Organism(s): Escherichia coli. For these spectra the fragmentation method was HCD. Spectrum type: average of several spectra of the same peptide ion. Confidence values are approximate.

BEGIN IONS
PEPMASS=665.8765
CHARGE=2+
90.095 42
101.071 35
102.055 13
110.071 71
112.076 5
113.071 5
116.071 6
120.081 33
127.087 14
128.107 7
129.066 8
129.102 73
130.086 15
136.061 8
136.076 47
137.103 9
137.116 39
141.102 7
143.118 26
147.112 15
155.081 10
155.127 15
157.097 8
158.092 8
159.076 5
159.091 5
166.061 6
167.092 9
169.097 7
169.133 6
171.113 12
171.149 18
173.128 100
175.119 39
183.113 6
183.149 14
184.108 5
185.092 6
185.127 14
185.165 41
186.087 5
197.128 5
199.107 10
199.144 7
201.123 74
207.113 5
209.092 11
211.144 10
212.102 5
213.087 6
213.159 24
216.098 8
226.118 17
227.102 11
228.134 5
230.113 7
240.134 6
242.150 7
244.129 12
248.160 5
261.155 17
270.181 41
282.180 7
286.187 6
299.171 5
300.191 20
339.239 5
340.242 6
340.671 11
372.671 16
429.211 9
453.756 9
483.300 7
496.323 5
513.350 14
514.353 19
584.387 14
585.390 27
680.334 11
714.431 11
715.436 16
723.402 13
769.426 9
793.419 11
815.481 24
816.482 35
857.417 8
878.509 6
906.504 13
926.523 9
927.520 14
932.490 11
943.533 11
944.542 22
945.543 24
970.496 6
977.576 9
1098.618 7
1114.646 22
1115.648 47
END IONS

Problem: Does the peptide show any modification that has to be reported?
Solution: Yes. Reportable: a heavy SILAC label on K13.

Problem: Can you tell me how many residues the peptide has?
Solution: 13 residues in total.

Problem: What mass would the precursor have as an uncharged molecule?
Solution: Applying (m/z − 1.00728) × 2 yields 1329.738 Da.

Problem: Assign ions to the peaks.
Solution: 155.127 -> y1 | 483.300 -> y5 | 769.426 -> y8 | 932.490 -> y9 | 201.123 -> b2 | 300.191 -> b3 | 137.116 -> y1-H2O | 183.113 -> b2-H2O | 282.180 -> b3-H2O | 173.128 -> a2 | 136.076 -> imm(Y)

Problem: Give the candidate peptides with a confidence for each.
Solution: TVVVYANTSAAVK[+8.0142] (99%)

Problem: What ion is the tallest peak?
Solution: The signal at m/z 173.128 is annotated a2: the first 2 residues (TV), charge 1+, minus CO.

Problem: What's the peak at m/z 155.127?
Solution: m/z: 155.127 | Ion: y1 | Description: the last residue (K), charge 1+

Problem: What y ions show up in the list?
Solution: y1, y5, y8 and y9.